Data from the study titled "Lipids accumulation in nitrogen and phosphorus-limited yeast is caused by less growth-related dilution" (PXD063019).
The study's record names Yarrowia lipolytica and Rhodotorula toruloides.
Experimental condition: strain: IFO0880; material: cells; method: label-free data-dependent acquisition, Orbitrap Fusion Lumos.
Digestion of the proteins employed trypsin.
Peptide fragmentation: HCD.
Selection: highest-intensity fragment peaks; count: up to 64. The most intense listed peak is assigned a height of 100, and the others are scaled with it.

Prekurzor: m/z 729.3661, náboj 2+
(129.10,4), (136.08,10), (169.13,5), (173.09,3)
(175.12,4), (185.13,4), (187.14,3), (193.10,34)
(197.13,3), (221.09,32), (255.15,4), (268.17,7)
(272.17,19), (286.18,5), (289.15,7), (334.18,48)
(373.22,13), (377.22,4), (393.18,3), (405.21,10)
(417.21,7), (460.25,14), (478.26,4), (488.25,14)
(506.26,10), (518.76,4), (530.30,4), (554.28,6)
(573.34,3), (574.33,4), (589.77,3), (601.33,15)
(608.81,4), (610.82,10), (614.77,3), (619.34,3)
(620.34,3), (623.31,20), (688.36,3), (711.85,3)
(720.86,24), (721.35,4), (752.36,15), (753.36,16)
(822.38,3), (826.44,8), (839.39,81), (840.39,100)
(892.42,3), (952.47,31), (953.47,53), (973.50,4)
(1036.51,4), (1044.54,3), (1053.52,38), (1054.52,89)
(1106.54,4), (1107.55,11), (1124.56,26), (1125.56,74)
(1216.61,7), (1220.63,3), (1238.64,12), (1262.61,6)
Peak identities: 175.12 y1; 272.17 y2; 373.22 y3; 460.25 y4; 623.31 y5; 752.36 y6; 839.39 y7; 952.47 y8; 1053.52 y9; 1124.56 y10; 221.09 b2; 334.18 b3; 405.21 b4; 506.26 b5; 619.34 b6; 255.15 y2-17; 1106.54 y10-18; 488.25 b5-18; 601.33 b6-18; 688.36 b7-18; 193.10 a2; 377.22 a4; 478.26 a5; 173.09 int. AT; 185.13 int. LA; 268.17 int. LAT-18; 286.18 int. LAT; 136.08 Imm-Y
Peptide call: GYLATISEYSTPR (firm, 99%)
Monoisotopic mass: 1456.7198 Da
Cleavages seen: 11 of 12
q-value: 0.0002
Order taken from the database: G1-Y2